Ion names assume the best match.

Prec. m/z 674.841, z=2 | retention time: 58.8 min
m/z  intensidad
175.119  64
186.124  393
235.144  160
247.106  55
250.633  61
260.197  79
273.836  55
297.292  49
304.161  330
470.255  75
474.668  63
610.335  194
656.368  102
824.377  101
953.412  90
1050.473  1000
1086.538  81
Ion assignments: y1 at 175.119, y2 at 304.161, y6 at 824.377, y7 at 953.412, y8 at 1050.473, internal GK at 186.124
First choice: LGKPEEYIDER [firm, 99%]
Mods: none
Formula: C59H93N15O21
Calculated monoisotopic mass: 1347.6670 Da
Share of listed intensity explained: 67%
Bond coverage: 5 of 10
From protein: Uncharacterized protein aq_1545 (aq_1545, O67499)
Protein's organism: Aquifex aeolicus
Residues whose order the peaks leave open: L1-K3, E6-D9

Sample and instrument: The specimen is from Aquifex aeolicus. Conditions of this sample: strain: VF5; material: cells; medium: SME mineral medium with thiosulfate under H2/CO2; time: late exponential phase; extract: total protein extract (5% SDS), S-Trap digestion. The digest was prepared with trypsin. Peptides were fragmented with HCD and the spectra were recorded on Q Exactive.